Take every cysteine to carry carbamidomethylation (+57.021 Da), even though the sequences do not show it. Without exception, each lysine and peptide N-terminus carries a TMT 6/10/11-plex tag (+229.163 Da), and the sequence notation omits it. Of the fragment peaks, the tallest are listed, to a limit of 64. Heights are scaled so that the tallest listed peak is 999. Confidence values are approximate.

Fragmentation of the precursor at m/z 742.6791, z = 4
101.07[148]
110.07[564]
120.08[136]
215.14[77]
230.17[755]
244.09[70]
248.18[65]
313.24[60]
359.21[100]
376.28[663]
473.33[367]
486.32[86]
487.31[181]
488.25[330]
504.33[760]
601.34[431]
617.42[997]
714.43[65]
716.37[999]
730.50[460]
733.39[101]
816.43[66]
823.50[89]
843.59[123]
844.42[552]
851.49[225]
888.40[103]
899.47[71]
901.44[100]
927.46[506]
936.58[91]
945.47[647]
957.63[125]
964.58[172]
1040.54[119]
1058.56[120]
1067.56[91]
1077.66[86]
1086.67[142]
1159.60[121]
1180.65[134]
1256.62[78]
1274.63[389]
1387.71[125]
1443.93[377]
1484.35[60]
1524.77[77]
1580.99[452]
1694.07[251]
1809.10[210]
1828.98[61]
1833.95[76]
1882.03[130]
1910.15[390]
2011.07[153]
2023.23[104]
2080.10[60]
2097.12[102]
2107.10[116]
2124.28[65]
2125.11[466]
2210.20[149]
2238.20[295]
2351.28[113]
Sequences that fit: {"EELDQTLTDLHKENLLLQK": "99%"}
Modified residues: only the fixed ones
Elemental formula: C123[13C]12H226N29[15N]3O41
Monoisotopic mass: 2966.6897 Da
Share of listed intensity explained: 86%
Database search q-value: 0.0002
Species: Staphylococcus aureus
Peak annotations:
mz,ion
101.07,imm Q
110.07,imm H
215.14,TL internal
230.17,cleaved tag
244.09,DQ internal
359.21,b_1
376.28,y_1
486.32,y_2-H2O
487.31,y_2-NH3
488.25,b_2
504.33,y_2
601.34,b_3
617.42,y_3
714.43,KENL internal
716.37,b_4
730.50,y_4
816.43,a_5
843.59,y_5
844.42,b_5
927.46,b_6-H2O
945.47,b_6
957.63,y_6
1040.54,b_7-H2O
1058.56,b_7
1086.67,y_7
1159.60,b_8
1256.62,b_9-H2O
1274.63,b_9
1387.71,b_10
1443.93,y_8
1484.35,p++
1524.77,b_11
1580.99,y_9
1694.07,y_10
1809.10,y_11
1882.03,b_12
1910.15,y_12
2011.07,b_13
2023.23,y_13
2097.12,a_14
2107.10,b_14-H2O
2124.28,y_14
2125.11,b_14
2210.20,a_15
2238.20,b_15
2351.28,b_16

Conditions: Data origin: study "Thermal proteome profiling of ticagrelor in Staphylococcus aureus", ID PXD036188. The sample is from Staphylococcus aureus. Protease for the digest: trypsin. The measurements were made on Q Exactive.